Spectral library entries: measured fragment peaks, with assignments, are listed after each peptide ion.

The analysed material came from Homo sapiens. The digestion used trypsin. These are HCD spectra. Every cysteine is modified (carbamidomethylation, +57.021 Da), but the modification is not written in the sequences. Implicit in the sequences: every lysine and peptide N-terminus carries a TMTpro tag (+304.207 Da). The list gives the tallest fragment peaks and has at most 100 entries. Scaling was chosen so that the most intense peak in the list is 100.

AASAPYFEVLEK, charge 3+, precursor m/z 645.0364
110.071	17	?
120.080	93	imm(F)
136.075	8	imm(Y)
156.076	11	?
159.091	2	?
175.118	8	?
183.112	3	?
185.164	5	internal VL-CO
200.139	2	?
201.123	5	internal EV-CO
213.159	3	internal VL
215.138	3	internal LE-CO
226.082	2	?
229.118	4	internal EV
230.170	8	?
233.128	14	internal PY-CO
233.179	4	?
235.119	6	?
241.081	4	?
243.134	2	internal LE
244.074	6	?
244.092	2	?
249.123	5	internal FE-CO
253.129	8	?
258.107	2	?
261.123	12	internal PY
277.117	18	internal FE
288.202	4	?
294.177	7	?
303.183	6	?
305.215	12	whole tag
323.225	2	?
340.191	3	?
348.258	2	a1
351.709	24	?
373.116	3	?
375.710	3	?
376.252	7	b1
380.196	3	?
388.288	4	?
408.191	6	internal PYF
418.300	2	?
419.242	2	?
424.288	4	?
433.240	5	?
445.758	5	?
447.288	7	b2
450.317	2	?
451.320	50	y1
452.283	28	?
466.271	2	?
506.772	4	?
516.310	8	b3-H2O
528.795	3	?
534.320	20	b3
537.232	7	internal PYFE
537.372	2	?
544.296	4	?
548.373	3	?
557.298	2	?
562.350	8	y2-H2O
564.410	3	?
565.366	22	?
577.362	7	a4
579.360	2	?
580.362	45	y2
582.317	17	?
587.346	14	b4-H2O
604.353	3	?
605.357	100	b4
620.353	5	?
691.382	3	y9-H2O++
693.443	37	y3
702.409	3	b5
703.348	2	?
704.352	3	?
711.404	2	?
729.374	2	?
750.410	9	?
764.915	4	?
789.517	2	?
792.514	7	y4
805.436	2	?
816.436	2	?
817.436	5	?
822.468	9	?
837.478	9	a6
849.480	5	?
865.472	57	b6
890.509	5	?
905.466	5	?
908.515	2	?
916.507	2	?
921.558	3	y5
936.509	11	?
973.497	2	?
1012.541	4	b7
1045.547	3	?
1046.548	4	?
1141.582	8	b8
Est. probability: 0.99

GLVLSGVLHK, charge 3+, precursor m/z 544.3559
110.071	90	imm(H)
117.243	4	?
120.081	27	?
120.501	4	?
156.076	5	?
158.092	4	?
159.091	11	?
166.061	5	?
170.172	5	?
175.119	16	?
183.113	6	?
223.155	5	internal LH-CO
226.118	8	internal SGV-H2O
227.749	7	?
230.172	9	?
233.183	4	?
241.074	4	?
242.150	4	?
244.129	6	internal SGV
251.150	13	internal LH
269.162	4	?
270.182	6	internal GVL
289.893	4	?
294.694	63	y2++
305.215	25	whole tag
344.240	6	?
351.236	9	y3++
362.238	12	b1
378.750	13	?
388.289	13	?
418.298	7	?
428.245	8	?
431.256	8	?
432.259	8	?
447.326	7	a2
451.321	100	y1
472.797	5	y6++
473.299	5	y6++ 13C
475.321	47	b2
508.342	6	?
517.365	4	?
546.394	5	a3
574.388	85	b3
579.376	5	?
588.379	76	y2
599.875	6	?
623.368	5	?
634.369	5	?
675.402	5	?
687.471	28	b4
701.462	27	y3
734.416	8	?
735.419	50	?
735.963	9	?
736.455	5	?
737.967	16	?
774.502	18	b5
795.452	5	?
813.517	11	b6-H2O
814.523	19	?
831.523	54	b6
848.506	13	?
858.552	6	?
902.602	10	a7
930.600	20	b7
931.597	36	?
944.577	4	y6
945.585	8	?
1044.680	16	?
1319.820	9	?
1334.052	5	?
Est. probability: 0.99